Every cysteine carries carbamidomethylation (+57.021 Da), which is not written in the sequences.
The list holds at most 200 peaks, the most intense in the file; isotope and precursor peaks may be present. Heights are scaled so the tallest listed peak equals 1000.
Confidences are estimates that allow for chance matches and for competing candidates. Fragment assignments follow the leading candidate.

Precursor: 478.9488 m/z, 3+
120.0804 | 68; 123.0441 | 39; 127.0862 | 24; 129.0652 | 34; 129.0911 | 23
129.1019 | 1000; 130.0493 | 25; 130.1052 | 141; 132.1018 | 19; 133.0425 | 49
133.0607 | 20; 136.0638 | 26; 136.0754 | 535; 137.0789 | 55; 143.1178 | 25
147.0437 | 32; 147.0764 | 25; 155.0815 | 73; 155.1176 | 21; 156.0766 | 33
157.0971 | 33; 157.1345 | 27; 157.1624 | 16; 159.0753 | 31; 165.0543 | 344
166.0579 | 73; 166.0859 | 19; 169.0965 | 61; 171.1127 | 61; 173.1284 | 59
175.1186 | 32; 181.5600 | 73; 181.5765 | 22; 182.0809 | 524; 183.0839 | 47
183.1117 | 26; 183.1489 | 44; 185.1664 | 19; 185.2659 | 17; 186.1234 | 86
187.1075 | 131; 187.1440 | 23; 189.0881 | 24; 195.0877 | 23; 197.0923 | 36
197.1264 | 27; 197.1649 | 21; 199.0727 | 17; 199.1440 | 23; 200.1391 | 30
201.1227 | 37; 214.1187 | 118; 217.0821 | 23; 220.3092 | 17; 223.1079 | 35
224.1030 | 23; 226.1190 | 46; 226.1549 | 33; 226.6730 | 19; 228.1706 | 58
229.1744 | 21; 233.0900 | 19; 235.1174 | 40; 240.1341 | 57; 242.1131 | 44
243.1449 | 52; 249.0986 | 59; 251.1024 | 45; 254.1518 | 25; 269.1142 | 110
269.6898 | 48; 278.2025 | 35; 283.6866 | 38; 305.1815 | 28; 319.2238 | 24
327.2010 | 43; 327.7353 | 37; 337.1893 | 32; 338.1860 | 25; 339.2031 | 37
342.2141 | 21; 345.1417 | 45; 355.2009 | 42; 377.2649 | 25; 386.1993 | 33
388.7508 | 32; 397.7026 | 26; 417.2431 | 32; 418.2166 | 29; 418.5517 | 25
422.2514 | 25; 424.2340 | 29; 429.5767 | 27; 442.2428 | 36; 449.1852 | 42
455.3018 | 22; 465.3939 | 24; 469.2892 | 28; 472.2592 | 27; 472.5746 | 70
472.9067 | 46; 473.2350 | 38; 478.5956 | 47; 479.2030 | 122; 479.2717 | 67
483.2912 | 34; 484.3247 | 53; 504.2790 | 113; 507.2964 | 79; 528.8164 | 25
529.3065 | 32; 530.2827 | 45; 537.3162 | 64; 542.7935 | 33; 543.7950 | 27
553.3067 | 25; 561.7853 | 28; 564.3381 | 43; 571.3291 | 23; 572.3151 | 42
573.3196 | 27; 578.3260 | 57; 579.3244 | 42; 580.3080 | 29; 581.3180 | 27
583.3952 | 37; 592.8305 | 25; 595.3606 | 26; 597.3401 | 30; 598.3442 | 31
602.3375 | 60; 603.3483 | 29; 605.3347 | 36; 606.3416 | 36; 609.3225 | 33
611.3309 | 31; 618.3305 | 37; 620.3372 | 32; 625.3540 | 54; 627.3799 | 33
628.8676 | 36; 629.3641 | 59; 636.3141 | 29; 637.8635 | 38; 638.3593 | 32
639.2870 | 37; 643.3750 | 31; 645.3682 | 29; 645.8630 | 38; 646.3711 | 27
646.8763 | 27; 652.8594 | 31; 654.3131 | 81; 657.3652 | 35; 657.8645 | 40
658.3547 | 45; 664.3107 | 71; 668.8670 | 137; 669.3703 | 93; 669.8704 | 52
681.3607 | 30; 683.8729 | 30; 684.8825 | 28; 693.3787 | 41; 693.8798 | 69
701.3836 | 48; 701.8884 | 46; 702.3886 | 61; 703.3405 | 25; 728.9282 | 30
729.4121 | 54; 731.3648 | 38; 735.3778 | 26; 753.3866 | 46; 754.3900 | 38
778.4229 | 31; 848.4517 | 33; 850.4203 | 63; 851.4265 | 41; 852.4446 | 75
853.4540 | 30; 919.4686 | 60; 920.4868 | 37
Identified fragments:
182.0809  y1
269.1142  y2
654.3131  y6
753.3866  y7
852.4446  y8
597.3401  y11++
484.3247  b4
583.3952  b5
627.3799  b12++
251.1024  y2-H2O
735.3778  y7-H2O
418.2166  y8-NH3++
645.3682  y12-NH3++
339.2031  b3-NH3
283.6866  b5-NH3++
342.2141  internal NKV
345.1417  internal AGES
455.3018  internal INKV
136.0754  imm. Y
137.0789  imm. Y iso1
183.0839  y1 iso1
754.3900  y7 iso1
853.4540  y8 iso1
Ranked matches:
1) KINKVVVKAGESY (prob. 98%)
Mods: none | Molecular formula: C65H111N17O19 | Calculated mass: 1433.8242 Da | Precursor mass error: +0.2 ppm | Explained intensity: 20% | Cleavages seen: 7 of 12 | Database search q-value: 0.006 | Protein: SH2 domain-containing protein 3C (SH2D3C, Q8N5H7) | Protein positions: 266-278

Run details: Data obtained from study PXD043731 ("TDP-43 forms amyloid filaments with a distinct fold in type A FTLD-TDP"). Organism(s): Homo sapiens. Cleaved with chymotrypsin. Fragmentation: HCD; instrument: Orbitrap Eclipse.